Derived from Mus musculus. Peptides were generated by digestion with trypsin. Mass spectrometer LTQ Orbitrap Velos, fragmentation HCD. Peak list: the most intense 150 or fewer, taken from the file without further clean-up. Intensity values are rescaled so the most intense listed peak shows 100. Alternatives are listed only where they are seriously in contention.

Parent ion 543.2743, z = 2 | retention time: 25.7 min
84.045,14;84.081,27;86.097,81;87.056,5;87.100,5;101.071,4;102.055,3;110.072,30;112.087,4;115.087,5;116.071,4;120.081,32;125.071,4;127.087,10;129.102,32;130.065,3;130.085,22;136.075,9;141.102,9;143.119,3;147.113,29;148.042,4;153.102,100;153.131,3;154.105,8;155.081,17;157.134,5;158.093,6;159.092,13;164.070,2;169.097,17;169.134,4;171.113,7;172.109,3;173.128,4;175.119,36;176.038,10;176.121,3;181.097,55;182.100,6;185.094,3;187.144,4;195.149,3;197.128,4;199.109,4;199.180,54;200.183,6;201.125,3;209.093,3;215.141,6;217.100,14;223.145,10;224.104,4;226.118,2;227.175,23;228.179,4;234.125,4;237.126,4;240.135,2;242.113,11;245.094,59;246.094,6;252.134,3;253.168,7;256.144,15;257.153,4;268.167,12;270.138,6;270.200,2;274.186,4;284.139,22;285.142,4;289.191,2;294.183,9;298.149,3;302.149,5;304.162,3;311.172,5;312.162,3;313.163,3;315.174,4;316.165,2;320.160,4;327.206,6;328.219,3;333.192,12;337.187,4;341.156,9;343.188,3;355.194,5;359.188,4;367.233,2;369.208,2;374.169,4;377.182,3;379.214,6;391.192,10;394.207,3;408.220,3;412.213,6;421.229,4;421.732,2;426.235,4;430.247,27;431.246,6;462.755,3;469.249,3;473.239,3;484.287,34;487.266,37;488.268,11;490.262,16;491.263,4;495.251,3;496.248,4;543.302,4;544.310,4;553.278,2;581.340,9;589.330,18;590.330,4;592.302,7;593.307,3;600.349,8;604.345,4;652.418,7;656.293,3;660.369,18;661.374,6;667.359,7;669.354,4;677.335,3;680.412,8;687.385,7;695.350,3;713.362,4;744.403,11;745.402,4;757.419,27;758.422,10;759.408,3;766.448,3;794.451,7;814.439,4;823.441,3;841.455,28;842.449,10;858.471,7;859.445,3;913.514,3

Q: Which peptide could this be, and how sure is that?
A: {"PM[+15.9949]PGSLGPWK": "98%"}

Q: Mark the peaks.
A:
ion	m/z
immonium K-NH3	84.081
immonium L/I	86.097
immonium L/I M+1	87.100
y1-H2O	129.102
y1-NH3	130.085
y1	147.113
immonium W	159.092
b2-CH4SO	181.097
b2-CH4SO M+1	182.100
a2	217.100
int(PGS-H2O)	224.104
int(PGS)	242.113
b2	245.094
int(LGP)	268.167
y2-NH3	316.165
y2	333.192
int(PGSL)	355.194
y8(2+)	421.229
y8(2+) M+1	421.732
y3	430.247
y4	487.266
y4 M+1	488.268
y5	600.349
y6	687.385
y7	744.403
y7 M+1	745.402
y8-H2O	823.441
y8	841.455

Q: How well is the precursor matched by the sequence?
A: The computed m/z is 543.2761; the error is therefore -3.2 ppm.

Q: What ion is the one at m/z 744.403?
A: That peak, m/z 744.403, is y7: the last 7 residues (GSLGPWK), charge 1+.